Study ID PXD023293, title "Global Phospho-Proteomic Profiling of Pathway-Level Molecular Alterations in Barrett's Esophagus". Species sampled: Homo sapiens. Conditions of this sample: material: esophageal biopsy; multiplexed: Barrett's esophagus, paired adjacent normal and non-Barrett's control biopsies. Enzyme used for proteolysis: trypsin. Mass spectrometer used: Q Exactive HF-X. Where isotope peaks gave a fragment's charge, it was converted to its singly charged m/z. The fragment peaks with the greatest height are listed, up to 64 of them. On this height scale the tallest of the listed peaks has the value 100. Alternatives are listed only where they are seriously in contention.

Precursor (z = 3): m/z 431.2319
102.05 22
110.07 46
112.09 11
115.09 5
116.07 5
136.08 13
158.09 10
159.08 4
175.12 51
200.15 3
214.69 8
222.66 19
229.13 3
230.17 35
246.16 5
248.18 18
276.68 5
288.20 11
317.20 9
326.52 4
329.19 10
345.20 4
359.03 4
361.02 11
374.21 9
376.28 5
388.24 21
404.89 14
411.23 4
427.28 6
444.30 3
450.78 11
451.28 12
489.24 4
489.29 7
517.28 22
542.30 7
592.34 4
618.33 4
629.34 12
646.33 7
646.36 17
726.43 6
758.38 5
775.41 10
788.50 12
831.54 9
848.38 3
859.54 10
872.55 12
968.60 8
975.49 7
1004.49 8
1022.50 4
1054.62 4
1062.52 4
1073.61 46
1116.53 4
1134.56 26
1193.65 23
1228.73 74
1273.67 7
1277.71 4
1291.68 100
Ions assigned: E immonium = 102.05, R-NH3 immonium = 112.09, y1-NH3 = 158.09, y1 = 175.12, y3(2+) = 222.66, cleaved tag = 230.17, y2 = 288.20, b1 = 317.20, b2 = 388.24, y3-NH3 = 427.28, y3 = 444.30, a3 = 489.29, b3 = 517.28, y4-NH3 = 542.30, a4 = 618.33, y5-NH3 = 629.34, b4 = 646.33, y5 = 646.36, y6-NH3 = 758.38, y6 = 775.41, b6 = 848.38, y8 = 975.49, b7 = 1004.49, parent = 1291.68
Rank 1: (tmt)-SAEESDRLR
Certainty: secure
Chemical formula: C49[13C]4H91N16[15N]O20 | Monoisotopic mass: 1290.6731 Da | Matched intensity: 47% | Bonds covered: 7 of 8 | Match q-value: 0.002 | Taxon: Homo sapiens | Observed mass: 1290.674 Da | Stretches of unproven order: S5-D6